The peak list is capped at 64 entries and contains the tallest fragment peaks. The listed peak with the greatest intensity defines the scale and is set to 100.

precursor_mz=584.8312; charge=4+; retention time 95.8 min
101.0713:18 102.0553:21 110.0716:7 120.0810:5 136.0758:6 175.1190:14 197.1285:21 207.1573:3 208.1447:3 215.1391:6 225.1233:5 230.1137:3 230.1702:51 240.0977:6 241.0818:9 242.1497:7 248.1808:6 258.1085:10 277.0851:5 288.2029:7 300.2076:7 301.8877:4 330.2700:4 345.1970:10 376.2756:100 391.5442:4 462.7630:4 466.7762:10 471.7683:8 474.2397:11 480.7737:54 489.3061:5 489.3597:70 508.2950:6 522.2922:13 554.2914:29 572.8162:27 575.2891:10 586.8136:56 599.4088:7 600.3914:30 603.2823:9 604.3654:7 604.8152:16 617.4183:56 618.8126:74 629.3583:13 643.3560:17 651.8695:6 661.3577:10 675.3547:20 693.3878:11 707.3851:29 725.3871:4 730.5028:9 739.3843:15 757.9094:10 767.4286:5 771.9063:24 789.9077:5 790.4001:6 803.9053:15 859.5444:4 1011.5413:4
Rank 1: [+229.1629]-DEEK[+229.1629]M[+15.9949]ELQEIQLK[+229.1629]
Posterior probability: 50%
Runners-up: [+229.1629]-DEEK[+229.1629]M[+15.9949]EIQEIQLK[+229.1629] [50%]
I/L variants: identical fragment masses.
Measured neutral mass: 2335.296 Da
Identified fragments, assuming the first: imm. Q (101.07); imm. E (102.06); int QE-CO (230.11); whole tag (230.17); int QE-H2O (240.10); int LQ (242.15); int QE (258.11); int M[+15.9949]E (277.09); b1 (345.20); y1 (376.28); b4-H2O 2+ (471.77); b2 (474.24); b4 2+ (480.77); y2 (489.36); b5 2+ (554.29); a3 (575.29); y3-H2O (599.41); y3-NH3 (600.39); b3 (603.28); y3 (617.42); b6 2+ (618.81); b7 2+ (675.35); y4 (730.50); b8 2+ (739.38); b9 2+ (803.91); y5 (859.54)

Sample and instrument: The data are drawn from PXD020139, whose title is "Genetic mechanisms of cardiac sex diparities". The biological source of the sample is Mus musculus. Hearts lysed with or without subcellular fractionation, reduced (TCEP), alkylated (CAM), methanol/chloroform precipitated, trypsin digested, TMT 10-plex labelled (adult) or label-free (e9.5), StageTip or high-pH reversed-phase fractionated into 10 fractions, LC-MS/MS on Q Exactive HF. Conditions of this sample: material: heart; mixed conditions: sexes and strains or genotypes in one TMT set; fraction: 3. Digestion of the proteins employed trypsin. How were the spectra acquired? On Q Exactive HF, using HCD.